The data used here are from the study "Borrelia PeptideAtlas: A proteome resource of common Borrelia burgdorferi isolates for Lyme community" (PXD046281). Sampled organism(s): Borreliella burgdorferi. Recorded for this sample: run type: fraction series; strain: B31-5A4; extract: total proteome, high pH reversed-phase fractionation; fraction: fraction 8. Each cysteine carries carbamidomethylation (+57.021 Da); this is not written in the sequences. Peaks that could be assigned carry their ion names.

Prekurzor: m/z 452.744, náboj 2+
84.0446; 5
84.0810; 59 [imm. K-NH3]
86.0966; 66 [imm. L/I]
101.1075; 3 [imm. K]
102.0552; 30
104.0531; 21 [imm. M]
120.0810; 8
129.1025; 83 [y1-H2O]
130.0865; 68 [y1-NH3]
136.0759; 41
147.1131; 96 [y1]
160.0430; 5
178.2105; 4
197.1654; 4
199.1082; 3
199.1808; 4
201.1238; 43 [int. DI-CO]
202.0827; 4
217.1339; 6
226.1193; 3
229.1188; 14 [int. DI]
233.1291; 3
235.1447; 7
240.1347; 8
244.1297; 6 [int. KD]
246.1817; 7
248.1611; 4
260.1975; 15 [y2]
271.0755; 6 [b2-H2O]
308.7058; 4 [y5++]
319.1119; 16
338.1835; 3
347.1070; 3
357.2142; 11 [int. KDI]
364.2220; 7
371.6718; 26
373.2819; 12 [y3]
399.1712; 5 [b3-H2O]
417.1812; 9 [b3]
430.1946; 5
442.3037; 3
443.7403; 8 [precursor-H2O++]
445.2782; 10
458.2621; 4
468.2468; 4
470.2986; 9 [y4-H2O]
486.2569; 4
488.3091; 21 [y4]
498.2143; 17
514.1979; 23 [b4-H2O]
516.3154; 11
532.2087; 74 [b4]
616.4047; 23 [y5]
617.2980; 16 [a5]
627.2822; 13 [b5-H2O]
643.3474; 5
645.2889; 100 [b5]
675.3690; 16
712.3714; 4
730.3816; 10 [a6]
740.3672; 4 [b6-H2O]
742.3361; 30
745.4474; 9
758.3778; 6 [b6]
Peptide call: [Acetyl]-DMKDILK
Reliability: 99%
PTMs: acetylation on the N-terminus | Calculated mass: 903.4736 Da | Bonds covered: 5 of 6 | Order not fixed by the main ion series: D1-M2